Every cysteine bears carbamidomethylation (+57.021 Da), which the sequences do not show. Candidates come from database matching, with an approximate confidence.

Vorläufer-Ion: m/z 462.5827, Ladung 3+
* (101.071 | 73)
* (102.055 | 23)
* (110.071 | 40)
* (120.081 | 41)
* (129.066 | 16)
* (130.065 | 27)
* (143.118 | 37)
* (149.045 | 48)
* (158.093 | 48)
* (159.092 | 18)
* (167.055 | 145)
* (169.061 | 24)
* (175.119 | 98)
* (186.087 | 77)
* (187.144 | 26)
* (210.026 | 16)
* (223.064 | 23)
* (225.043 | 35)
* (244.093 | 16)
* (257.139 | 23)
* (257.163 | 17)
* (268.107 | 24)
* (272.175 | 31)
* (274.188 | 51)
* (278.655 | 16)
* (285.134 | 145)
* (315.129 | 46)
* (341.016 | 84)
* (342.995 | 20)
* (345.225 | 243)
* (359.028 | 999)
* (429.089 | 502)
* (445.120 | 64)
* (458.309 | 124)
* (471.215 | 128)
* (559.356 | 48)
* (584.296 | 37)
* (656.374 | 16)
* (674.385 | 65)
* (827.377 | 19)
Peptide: FHWIQDTLAVR
Est. probability: 99%
Modified residues: none
Calculated mass: 1384.7252 Da
Share of listed intensity explained: 35%
Backbone bonds with an ion: 9 of 10
Species: Leishmania tarentolae
Order not shown by the fragments: F1-H2
Peak labels: 101.071: Q immonium, 110.071: H immonium, 120.081: F immonium, 158.093: y1-17, 159.092: W immonium, 175.119: y1, 257.139: a2, 257.163: y2-17, 274.188: y2, 285.134: b2, 345.225: y3, 458.309: y4, 471.215: b3, 559.356: y5, 584.296: b4, 656.374: y6-18, 674.385: y6, 827.377: b6

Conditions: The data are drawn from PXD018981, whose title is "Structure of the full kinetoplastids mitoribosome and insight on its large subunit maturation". Species listed for the study: Leishmania tarentolae and Trypanosoma cruzi cruzi. Digested with trypsin. The instrument in this experiment was Q Exactive.